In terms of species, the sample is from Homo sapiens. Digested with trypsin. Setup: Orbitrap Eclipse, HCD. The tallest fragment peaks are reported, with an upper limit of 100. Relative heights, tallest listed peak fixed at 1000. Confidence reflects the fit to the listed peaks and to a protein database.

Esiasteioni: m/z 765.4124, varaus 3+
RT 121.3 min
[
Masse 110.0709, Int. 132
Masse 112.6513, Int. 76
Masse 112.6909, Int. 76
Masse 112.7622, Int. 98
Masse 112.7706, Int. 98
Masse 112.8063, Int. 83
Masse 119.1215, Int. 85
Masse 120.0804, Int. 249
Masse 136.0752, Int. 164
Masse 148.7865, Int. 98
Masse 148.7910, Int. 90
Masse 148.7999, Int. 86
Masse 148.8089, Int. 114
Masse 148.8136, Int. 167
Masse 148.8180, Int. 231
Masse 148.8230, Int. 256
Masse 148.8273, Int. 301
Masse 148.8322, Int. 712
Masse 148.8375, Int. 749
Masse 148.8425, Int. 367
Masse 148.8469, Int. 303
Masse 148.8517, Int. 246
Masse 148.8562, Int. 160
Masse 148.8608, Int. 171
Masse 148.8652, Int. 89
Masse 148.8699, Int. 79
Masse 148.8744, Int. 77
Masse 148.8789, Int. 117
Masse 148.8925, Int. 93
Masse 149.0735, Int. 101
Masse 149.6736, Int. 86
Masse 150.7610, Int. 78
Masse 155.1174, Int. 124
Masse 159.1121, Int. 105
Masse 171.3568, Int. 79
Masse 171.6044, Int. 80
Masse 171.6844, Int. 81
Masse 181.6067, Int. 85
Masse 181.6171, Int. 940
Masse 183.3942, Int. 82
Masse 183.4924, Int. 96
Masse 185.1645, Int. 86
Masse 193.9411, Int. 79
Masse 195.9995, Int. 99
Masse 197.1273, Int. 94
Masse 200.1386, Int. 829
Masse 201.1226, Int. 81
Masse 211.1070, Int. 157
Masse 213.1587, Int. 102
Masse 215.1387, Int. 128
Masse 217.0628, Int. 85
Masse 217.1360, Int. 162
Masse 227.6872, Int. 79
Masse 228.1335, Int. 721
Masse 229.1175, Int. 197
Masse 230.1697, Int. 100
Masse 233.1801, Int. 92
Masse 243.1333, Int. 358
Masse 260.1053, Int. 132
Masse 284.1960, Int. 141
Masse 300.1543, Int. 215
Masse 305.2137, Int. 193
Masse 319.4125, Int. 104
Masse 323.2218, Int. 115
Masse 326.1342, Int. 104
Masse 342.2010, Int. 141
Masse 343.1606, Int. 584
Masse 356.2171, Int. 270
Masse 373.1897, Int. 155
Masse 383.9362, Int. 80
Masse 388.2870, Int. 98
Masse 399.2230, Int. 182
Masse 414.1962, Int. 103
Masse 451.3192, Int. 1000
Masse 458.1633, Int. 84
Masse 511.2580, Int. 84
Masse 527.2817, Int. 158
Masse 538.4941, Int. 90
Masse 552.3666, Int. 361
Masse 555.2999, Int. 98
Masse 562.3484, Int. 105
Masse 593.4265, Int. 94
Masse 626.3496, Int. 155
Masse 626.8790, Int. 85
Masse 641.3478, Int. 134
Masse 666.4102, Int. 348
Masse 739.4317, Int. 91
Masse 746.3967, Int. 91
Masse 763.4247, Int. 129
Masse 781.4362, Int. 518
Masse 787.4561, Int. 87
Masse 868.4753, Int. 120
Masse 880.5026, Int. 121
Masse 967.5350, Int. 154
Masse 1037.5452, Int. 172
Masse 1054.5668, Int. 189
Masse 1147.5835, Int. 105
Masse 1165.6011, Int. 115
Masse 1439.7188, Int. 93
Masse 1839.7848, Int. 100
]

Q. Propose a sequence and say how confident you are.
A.
1. NLDLAVLELMQSSVDNTK[TMTpro]: 99%

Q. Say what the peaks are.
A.
- y1, 451.3192
- y2, 552.3666
- y3, 666.4102
- y4, 781.4362
- y5, 880.5026
- y6, 967.5350
- y7, 1054.5668
- b2, 228.1335
- b3, 343.1606
- b5, 527.2817
- b6, 626.3496
- b7, 739.4317
- b8, 868.4753
- y4-H2O, 763.4247
- y7-NH3, 1037.5452
- y8-NH3, 1165.6011
- b2-NH3, 211.1070
- b3-NH3, 326.1342
- a2, 200.1386
- internal LAV, 284.1960
- internal DLA, 300.1543
- internal LDL, 342.2010
- internal LEL, 356.2171
- internal LMQ, 373.1897
- internal DLAV, 399.2230
- intact tag, 305.2137

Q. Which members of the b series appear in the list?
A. b2, b3, b5, b6, b7 and b8.